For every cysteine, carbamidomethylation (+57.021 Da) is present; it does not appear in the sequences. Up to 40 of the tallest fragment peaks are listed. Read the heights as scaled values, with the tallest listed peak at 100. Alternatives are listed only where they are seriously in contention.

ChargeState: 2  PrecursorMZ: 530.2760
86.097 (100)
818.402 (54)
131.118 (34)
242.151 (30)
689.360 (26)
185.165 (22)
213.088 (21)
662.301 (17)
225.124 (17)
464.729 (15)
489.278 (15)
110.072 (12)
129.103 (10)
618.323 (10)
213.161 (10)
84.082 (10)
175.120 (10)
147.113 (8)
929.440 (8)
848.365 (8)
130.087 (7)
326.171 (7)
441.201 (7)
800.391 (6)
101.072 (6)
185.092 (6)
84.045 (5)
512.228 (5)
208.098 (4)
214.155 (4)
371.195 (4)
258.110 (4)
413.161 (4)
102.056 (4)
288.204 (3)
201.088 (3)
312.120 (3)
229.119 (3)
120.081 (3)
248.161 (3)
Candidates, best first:
  LQEAESNLR	99%
Modifications: none; Elemental formula: C43H74N14O17; Precursor mass error: +1.7 ppm; Protein: Rho GTPase-activating protein 45 (ARHGAP45, Q92619); Location: 395-403; Neutral mass: 1058.537 Da; Order not fixed by the main ion series: L1-Q2, S6-N7
Identified fragments:
  84.045 imm E-H2O
  86.097 imm L/I
  101.072 imm Q
  102.056 imm E
  175.120 y1
  201.088 internal-EA
  214.155 a2
  225.124 b2-NH3
  242.151 b2
  258.110 internal-QE
  288.204 y2
  371.195 b3
  464.729 y8-H2O^2
  489.278 y4
  618.323 y5
  689.360 y6
  800.391 y7-H2O
  818.402 y7
  929.440 y8-NH3

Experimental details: Sample organism: Homo sapiens. The sample: time: 1 h; method: label-free. Digest: trypsin. Fragmentation method: HCD.